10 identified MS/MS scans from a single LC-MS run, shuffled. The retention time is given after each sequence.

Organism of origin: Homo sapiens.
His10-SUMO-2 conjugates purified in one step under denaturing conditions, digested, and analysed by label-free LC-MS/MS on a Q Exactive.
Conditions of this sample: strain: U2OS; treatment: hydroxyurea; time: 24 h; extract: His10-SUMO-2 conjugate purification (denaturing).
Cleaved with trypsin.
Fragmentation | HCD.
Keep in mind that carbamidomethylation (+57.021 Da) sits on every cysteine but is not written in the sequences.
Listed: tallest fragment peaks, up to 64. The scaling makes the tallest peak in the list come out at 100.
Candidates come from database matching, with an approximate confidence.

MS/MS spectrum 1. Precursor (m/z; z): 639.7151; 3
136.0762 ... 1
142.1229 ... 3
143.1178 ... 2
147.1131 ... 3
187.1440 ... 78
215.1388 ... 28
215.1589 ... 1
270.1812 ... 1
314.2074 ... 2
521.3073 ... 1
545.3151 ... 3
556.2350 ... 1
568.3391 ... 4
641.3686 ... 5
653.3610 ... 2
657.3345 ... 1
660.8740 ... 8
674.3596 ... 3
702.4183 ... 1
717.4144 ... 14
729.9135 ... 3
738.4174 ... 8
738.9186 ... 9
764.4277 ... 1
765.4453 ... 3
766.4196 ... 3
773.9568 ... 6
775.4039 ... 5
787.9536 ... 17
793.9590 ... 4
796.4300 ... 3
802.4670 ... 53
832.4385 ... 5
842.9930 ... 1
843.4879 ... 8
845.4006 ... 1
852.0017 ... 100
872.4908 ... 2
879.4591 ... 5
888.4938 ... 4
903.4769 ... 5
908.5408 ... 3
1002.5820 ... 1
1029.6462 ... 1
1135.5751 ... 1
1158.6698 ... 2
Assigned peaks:
  147.11 y1 +K
  545.32 y4 +NQR
  674.36 y5 +E
  775.40 y6 +T
  888.49 y7 +L
  660.87 y10 2+ +YRL
  717.41 y11 2+ +L
  773.96 y12 2+ +L
  802.47 y13 2+ +G
  852.00 y14 2+ +V
  568.34 y14 3+
  908.54 y15 2+ +I
  215.14 b2 +TI
  314.21 b3 +V
  1029.65 b9
  657.33 y5-NH3
  765.45 y12-NH3 2+
  793.96 y13-NH3 2+
  842.99 y14-H2O 2+
  843.49 y14-NH3 2+
  187.14 a2
  270.18 int IVG
  136.08 imm. Y
First choice: TIVGLLYRLLTENQRK, 99%
RT (min): 89.8

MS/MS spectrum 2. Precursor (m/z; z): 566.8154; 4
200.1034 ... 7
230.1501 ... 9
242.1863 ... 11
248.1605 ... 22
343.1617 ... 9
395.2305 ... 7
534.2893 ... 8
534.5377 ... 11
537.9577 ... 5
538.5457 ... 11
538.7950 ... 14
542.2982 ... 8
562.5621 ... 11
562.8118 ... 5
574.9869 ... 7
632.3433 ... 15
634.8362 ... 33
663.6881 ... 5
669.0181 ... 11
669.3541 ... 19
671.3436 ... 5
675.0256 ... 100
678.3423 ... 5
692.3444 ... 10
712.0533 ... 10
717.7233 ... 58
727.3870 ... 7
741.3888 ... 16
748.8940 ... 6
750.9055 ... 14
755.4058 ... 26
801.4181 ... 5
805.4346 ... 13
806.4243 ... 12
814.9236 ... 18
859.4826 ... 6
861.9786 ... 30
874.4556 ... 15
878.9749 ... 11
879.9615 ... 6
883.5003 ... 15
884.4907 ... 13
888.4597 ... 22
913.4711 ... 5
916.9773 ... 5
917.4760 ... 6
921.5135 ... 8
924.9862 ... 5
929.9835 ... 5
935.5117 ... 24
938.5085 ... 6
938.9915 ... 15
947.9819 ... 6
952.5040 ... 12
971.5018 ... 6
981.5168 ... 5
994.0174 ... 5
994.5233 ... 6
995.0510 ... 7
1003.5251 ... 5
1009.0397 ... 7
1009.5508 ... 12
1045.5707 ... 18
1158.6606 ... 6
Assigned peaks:
  248.16 y2 +TK
  395.23 y3 +F
  542.30 y4 +F
  671.34 y5 +E
  913.47 y7 +LE
  634.84 y10 2+ +AQR
  692.34 y11 2+ +D
  748.89 y12 2+ +L
  805.43 y13 2+ +I
  632.34 y15 3+ +ER
  675.03 y16 3+ +Q
  717.72 y17 3+ +K
  538.55 y17 4+
  242.19 b2 +LK
  861.98 b14 2+
  574.99 b14 3+
  935.51 b15 2+ +F
  1009.04 b16 2+ +F
  230.15 y2-H2O
  938.99 y15-H2O 2+
  1003.53 y16-NH3 2+
  562.56 p-NH3 4+
  200.10 int AQ
  538.80 y17 4+ isotope
  562.81 p-NH3 4+ isotope
First choice: LKQERILDAQRLEEFFTK, 99%
RT (min): 67.4

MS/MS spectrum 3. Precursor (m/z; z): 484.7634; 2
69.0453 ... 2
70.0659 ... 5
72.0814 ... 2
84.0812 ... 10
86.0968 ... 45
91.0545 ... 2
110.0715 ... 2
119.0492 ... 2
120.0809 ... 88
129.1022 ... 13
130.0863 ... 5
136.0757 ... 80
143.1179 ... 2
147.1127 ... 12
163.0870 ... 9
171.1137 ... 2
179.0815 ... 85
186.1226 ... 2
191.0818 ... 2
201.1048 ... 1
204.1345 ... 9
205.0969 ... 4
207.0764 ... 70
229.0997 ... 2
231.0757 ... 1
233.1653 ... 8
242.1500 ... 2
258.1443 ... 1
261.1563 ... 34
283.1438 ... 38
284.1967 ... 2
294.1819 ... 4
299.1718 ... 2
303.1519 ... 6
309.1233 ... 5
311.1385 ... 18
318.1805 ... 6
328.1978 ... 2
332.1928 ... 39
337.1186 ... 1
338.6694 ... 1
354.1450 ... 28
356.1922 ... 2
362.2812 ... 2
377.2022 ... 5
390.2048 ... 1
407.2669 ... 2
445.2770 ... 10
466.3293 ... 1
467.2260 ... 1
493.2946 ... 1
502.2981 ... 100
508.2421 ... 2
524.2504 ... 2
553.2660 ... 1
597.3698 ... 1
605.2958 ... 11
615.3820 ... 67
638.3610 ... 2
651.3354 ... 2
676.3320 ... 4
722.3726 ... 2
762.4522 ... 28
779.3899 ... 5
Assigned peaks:
  147.11 y1 +K
  204.13 y2 +G
  261.16 y3 +G
  332.19 y4 +A
  445.28 y5 +I
  502.30 y6 +G
  615.38 y7 +L
  762.45 y8 +F
  207.08 b1 +[+43.0058]-Y
  354.15 b2 +F
  467.23 b3 +L
  524.25 b4 +G
  129.10 y1-H2O
  130.09 y1-NH3
  186.12 y2-H2O
  179.08 a1
  143.12 int LG-CO
  171.11 int LG
  242.15 int GIA
  284.20 int LGI
  299.17 int GIAG
  318.18 int FLG
  84.08 imm. K-NH3
  86.10 imm. L/I
  120.08 imm. F
  136.08 imm. Y
First choice: [+43.0058]-YFLGIAGGK, 99%
Apparently also in the isolation window: FLLEYIAPMTEK [z=3] - y3 377.20, y4 508.24, y5 605.30, y6 676.33
RT (min): 78.9

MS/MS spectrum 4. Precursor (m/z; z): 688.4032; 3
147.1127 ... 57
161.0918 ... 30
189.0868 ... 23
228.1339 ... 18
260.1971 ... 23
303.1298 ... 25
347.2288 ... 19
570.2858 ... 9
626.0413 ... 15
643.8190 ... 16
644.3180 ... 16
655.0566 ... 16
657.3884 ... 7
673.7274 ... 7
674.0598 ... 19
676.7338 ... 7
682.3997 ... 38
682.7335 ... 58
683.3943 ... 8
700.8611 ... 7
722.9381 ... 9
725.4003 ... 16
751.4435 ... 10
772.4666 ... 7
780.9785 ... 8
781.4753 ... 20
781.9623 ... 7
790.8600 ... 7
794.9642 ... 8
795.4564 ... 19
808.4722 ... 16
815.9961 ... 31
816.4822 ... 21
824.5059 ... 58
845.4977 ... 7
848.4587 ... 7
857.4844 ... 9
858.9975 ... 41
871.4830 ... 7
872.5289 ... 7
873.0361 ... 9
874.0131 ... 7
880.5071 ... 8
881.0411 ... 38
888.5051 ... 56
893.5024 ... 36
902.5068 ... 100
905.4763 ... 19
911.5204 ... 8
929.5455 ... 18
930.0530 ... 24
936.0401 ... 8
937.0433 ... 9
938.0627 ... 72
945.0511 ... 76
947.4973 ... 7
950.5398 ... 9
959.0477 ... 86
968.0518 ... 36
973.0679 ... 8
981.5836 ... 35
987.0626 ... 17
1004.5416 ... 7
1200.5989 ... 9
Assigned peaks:
  147.11 y1 +K
  260.20 y2 +L
  347.23 y3 +S
  780.98 y13 2+
  824.51 y14 2+ +S
  881.04 y15 2+ +L
  938.06 y16 2+ +N
  981.58 y17 2+ +S
  189.09 b2 +TS
  303.13 b3 +N
  794.96 b14 2+
  859.00 b15 2+ +Q
  902.51 b16 2+ +S
  959.05 b17 2+ +L
  722.94 y12-NH3 2+
  772.47 y13-NH3 2+
  872.53 y15-NH3 2+
  929.55 y16-NH3 2+
  973.07 y17-NH3 2+
  893.50 b16-H2O 2+
  950.54 b17-NH3 2+
  161.09 a2
  682.40 p-H2O 3+
  682.73 p-NH3 3+
  228.13 int NL
  873.04 y15-NH3 2+ isotope
  930.05 y16-NH3 2+ isotope
First choice: TSNLSVLRTALRYIQSLK, 99%
RT (min): 87.9

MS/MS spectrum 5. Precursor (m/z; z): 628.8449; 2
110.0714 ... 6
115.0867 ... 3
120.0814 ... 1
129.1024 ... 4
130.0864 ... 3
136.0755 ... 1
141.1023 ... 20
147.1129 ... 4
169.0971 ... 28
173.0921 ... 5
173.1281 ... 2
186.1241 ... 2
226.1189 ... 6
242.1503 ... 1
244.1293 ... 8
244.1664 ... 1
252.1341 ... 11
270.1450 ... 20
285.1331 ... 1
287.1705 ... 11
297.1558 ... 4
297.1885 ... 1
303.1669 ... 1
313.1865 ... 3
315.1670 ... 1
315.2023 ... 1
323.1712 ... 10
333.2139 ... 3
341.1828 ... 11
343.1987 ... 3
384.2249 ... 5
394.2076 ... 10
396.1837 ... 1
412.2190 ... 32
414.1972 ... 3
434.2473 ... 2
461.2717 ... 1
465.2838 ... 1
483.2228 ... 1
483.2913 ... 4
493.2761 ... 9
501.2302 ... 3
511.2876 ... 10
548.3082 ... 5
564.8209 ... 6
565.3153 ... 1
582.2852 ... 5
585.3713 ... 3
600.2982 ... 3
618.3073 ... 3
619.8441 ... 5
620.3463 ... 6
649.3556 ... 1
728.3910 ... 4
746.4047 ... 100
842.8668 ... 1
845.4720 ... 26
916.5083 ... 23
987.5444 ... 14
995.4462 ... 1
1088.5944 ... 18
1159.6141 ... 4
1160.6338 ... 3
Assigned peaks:
  147.11 y1 +K
  333.21 y3 +SV
  461.27 y4 +Q
  548.31 y5 +S
  649.36 y6 +T
  746.40 y7 +P
  845.47 y8 +V
  916.51 y9 +A
  987.54 y10 +A
  1088.59 y11 +T
  169.10 b2 +PA
  270.15 b3 +T
  341.18 b4 +A
  412.22 b5 +A
  511.29 b6 +V
  129.10 y1-H2O
  130.09 y1-NH3
  315.20 y3-H2O
  728.39 y7-H2O
  252.13 b3-H2O
  323.17 b4-H2O
  394.21 b5-H2O
  493.28 b6-H2O
  141.10 a2
  242.15 a3
  313.19 a4
  384.22 a5
  483.29 a6
  619.84 p-H2O 2+
  173.09 int AT
  226.12 int ATA-H2O
  244.13 int ATA
  297.16 int QSV-H2O
  315.17 int QSV
  343.20 int TAAV
  414.20 int PTSQ
  501.23 int PTSQS
  600.30 int PTSQSV
  620.35 p-H2O 2+ isotope
First choice: PATAAVPTSQSVK, 99%
RT (min): 27.4

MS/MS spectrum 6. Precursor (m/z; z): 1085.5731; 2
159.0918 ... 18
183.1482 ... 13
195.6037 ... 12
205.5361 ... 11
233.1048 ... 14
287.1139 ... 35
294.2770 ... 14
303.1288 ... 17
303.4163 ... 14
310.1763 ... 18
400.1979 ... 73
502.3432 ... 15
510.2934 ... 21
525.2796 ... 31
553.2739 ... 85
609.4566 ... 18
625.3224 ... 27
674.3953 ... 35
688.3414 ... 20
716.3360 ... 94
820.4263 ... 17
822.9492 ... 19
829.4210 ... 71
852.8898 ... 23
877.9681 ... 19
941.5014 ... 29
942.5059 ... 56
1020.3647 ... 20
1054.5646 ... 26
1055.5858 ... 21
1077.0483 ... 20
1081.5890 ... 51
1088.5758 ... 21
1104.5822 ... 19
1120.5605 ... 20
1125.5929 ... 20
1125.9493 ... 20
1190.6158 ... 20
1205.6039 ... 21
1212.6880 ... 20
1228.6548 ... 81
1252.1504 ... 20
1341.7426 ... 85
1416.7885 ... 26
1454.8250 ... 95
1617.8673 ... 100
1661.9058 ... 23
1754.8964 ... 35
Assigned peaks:
  310.18 y2 +YK
  510.29 y4 +SL
  625.32 y5 +D
  1081.59 y9
  1228.65 y10 +F
  1341.74 y11 +L
  1454.83 y12 +L
  1617.87 y13 +Y
  877.97 y14 2+ +H
  303.13 b3 +TSN
  553.27 b5 +LH
  716.34 b6 +Y
  829.42 b7 +L
  942.51 b8 +L
  1190.62 b10 +FT
  1416.79 b12 +IL
  525.28 a5
  688.34 a6
  1077.05 p-NH3 2+
First choice: TSNLHYLLFTILEDSLYK, 99%
RT (min): 100.9

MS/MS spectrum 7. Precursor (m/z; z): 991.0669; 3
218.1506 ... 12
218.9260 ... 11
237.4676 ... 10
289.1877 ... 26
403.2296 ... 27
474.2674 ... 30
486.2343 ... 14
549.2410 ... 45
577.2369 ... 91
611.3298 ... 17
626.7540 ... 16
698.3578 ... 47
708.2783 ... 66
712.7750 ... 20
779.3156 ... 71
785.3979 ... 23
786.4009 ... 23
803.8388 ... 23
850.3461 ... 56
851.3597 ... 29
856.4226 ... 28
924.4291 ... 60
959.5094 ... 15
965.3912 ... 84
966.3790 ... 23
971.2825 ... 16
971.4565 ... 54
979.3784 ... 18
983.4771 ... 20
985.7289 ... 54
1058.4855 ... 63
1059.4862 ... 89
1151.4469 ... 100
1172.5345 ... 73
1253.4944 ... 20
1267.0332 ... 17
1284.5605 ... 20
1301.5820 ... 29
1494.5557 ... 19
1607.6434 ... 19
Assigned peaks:
  218.15 y2 +AK
  289.19 y3 +A
  403.23 y4 +N
  474.27 y5 +A
  611.33 y6 +H
  698.36 y7 +S
  785.40 y8 +S
  856.42 y9 +A
  971.46 y10 +D
  486.23 y10 2+
  1058.49 y11 +S
  1172.53 y12 +N
  1301.58 y13 +E
  577.24 b6
  708.28 b7 +M
  779.32 b8 +A
  850.35 b9 +A
  965.39 b10 +D
  1151.45 b12 +GE
  626.75 b13 2+ +T
  1284.56 y13-NH3
  851.36 y17-H2O 2+
  966.38 y19-H2O 2+
  549.24 a6
  786.40 y8 isotope
First choice: [-17.0265]-QAGEAHMAADGETNGSCENSDASSHANAAK, 99%
RT (min): 28.5

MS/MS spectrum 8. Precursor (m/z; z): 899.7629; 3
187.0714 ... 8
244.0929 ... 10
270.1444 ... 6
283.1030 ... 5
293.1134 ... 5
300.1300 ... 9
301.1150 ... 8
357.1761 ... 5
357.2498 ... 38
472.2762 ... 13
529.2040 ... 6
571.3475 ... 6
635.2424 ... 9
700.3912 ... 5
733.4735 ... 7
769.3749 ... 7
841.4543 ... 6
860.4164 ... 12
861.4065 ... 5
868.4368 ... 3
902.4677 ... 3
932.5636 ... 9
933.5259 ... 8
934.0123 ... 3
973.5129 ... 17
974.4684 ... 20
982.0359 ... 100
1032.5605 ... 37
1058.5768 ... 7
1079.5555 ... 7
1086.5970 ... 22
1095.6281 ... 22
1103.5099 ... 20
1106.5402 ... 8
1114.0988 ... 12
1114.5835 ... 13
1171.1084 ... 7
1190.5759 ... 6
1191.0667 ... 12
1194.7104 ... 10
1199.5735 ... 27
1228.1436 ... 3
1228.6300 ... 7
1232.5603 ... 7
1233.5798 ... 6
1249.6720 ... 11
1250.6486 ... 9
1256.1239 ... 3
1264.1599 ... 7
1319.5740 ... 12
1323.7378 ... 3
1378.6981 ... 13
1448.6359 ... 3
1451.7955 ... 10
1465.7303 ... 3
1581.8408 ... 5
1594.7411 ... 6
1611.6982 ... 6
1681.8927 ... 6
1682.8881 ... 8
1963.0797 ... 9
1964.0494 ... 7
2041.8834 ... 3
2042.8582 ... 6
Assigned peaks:
  357.25 y3 +PIK
  472.28 y4 +D
  571.35 y5 +V
  700.39 y6 +E
  860.42 y7 +C
  974.47 y8 +N
  1103.51 y9 +E
  1232.56 y10 +E
  1319.57 y11 +S
  1448.64 y12 +E
  1611.70 y13 +Y
  1106.54 y18 2+
  1199.57 y20 2+ +GE
  1256.12 y21 2+ +I
  187.07 b2 +DA
  357.18 b4 +IG
  902.47 b8
  973.51 b9 +A
  1086.60 b10 +L
  1249.67 b11 +Y
  1378.70 b12 +E
  1465.73 b13 +S
  1190.58 y20-H2O 2+
  1191.07 y20-NH3 2+
  244.09 int EN
  293.11 int YE
First choice: DAIGEFIRALYESEENCEVDPIK, 99%
RT (min): 100.6

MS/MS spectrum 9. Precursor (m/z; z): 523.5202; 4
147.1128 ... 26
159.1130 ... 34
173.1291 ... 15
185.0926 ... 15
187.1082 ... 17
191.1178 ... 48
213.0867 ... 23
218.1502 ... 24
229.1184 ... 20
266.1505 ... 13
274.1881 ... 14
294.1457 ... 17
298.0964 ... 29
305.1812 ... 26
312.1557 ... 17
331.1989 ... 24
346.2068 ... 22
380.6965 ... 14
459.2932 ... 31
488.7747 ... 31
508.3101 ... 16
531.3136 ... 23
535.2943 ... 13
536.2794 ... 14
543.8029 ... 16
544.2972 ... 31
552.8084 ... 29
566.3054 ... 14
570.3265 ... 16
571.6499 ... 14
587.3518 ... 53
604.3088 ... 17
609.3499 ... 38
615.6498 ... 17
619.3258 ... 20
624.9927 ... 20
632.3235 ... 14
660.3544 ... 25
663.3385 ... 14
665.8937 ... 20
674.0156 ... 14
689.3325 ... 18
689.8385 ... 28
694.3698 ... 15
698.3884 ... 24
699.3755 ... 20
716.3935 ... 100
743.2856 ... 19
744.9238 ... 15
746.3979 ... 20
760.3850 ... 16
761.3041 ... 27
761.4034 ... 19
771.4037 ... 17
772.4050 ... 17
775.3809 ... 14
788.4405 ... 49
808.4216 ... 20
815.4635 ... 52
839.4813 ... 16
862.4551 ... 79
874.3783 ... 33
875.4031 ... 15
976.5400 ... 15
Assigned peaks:
  147.11 y1 +K
  305.18 y3 +TG
  839.48 y7
  976.54 y8 +H
  488.77 y8 2+
  552.81 y9 2+ +Q
  609.35 y10 2+ +I
  665.89 y11 2+ +L
  744.92 y13 2+ +SA
  788.44 y14 2+ +S
  571.65 y15 3+ +H
  624.99 y16 3+ +C
  674.02 y17 3+ +F
  761.30 b7
  874.38 b8 +L
  187.11 y2-NH3
  543.80 y9-H2O 2+
  544.30 y9-NH3 2+
  743.29 b7-H2O
  191.12 a2
First choice: AFCHSSALIQHQRIHTGK, 90%
RT (min): 26.0

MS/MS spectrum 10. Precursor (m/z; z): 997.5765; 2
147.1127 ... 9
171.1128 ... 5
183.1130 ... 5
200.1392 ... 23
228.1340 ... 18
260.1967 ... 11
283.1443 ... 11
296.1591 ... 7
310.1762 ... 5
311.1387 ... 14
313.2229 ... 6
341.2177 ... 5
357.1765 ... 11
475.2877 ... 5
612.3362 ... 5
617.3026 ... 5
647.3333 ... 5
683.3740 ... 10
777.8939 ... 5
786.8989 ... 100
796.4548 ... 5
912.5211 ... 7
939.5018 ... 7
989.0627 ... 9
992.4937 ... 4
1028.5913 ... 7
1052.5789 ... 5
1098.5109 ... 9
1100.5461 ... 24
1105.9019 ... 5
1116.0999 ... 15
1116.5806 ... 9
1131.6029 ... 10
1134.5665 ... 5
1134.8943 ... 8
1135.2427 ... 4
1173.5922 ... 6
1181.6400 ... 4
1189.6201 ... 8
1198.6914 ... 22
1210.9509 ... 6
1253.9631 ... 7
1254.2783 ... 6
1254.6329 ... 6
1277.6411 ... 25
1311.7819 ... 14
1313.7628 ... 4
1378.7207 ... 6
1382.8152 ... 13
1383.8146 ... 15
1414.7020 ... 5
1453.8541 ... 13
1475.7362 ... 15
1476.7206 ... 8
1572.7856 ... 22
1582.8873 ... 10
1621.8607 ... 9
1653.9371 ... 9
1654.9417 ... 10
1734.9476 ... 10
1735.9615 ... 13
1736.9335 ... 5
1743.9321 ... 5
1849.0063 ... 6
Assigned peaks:
  147.11 y1 +K
  260.20 y2 +L
  1028.59 y9
  1198.69 y11 +GL
  1311.78 y12 +L
  1382.82 y13 +A
  1453.85 y14 +A
  1582.89 y15 +E
  1653.94 y16 +A
  912.52 y18 2+ +GL
  171.11 b2 +AV
  228.13 b3 +G
  341.22 b4 +L
  612.34 b7 +AEA
  683.37 b8 +A
  796.45 b9 +L
  1621.86 b17
  1734.95 b18 +L
  200.14 a3
  313.22 a4
  989.06 p-NH3 2+
  357.18 int NEL
  1383.81 y13 isotope
  1654.94 y16 isotope
  1735.96 b18 isotope
First choice: AVGLAEAALGLARANNELLK, 99%
Apparently also in the isolation window: FYLPPTPGSEFIGDVTQK [z=2] - b2 311.14, y4 475.29, y6 647.33, y12 1277.64, y14 1475.74, y15 1572.79
RT (min): 79.3